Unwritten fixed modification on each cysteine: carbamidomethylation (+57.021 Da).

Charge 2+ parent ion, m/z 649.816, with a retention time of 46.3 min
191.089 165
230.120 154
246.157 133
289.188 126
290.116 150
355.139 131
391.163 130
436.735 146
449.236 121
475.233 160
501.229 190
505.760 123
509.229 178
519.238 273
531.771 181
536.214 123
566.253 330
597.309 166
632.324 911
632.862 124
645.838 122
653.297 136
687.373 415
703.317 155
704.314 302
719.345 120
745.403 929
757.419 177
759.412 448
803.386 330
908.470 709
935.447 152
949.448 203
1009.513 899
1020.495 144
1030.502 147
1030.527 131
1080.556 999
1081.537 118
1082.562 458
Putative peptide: SMATYLLEENK
Confidence in the match: 99%
Also possible: nothing close
Matched intensity: 51%; Backbone bonds with an ion: 6 of 10; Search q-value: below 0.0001; Protein match: Dedicator of cytokinesis protein 11 (DOCK11, Q5JSL3); Location: 971-981; Taxon: Homo sapiens
Annotation: {"b3": 290.116, "b4": 391.163, "ATYL internal": 449.236, "y4-H2O": 501.229, "y4": 519.238, "y9-H2O 2+": 531.771, "b5-H2O": 536.214, "y5": 632.324, "y6": 745.403, "y7": 908.470, "y8": 1009.513, "y9": 1080.556}

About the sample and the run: Sampled organism(s): Homo sapiens. Sample conditions: material: esophagogastric junction tissue. Proteolytic enzyme: trypsin. The instrument in this experiment was autoflex.